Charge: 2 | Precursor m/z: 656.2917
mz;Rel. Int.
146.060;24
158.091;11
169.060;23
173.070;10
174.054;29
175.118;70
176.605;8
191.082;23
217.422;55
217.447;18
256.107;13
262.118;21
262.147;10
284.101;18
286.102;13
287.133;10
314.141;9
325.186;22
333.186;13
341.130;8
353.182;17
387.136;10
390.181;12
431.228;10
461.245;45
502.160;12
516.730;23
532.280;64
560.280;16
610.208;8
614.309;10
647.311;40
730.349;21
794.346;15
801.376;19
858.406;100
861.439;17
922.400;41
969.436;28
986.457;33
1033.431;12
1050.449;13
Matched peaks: 175.12 y1+, 262.15 y2+, 333.19 y3+, 461.25 y5+, 532.28 y6+, 647.31 y7+, 794.35 y8+, 922.40 y10+, 262.12 b2+, 390.18 b3+, 158.09 y1-NH3+, 730.35 y8-CH4SO+, 858.41 y10-CH4SO+, 986.46 y11-CH4SO+, 1033.43 y11-NH3+, 516.73 y11-H2O++, 287.13 internal GAAS
Proposed sequence: AW(+3.99)QGAM(+15.99)DAGAASR (90%)
Chemical formula: C52H82N18O20S
Mass error: +1.1 ppm
Backbone bonds with an ion: 9 of 12
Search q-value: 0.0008
Source protein: Scaffold attachment factor B2 (SAFB2, Q14151)
Protein positions: 861-873
Observed mass: 1310.569 Da

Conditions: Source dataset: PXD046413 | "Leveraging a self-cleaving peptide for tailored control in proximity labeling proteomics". Species of origin: Homo sapiens. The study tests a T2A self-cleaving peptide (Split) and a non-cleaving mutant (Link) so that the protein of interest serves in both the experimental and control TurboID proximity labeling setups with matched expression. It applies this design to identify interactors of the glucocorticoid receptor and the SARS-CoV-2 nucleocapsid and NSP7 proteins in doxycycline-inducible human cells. The digest was prepared with trypsin. Instrument used: Q Exactive HF. These are deconvoluted peaks, so an ion of higher charge, the precursor included, can appear at its 1+ m/z.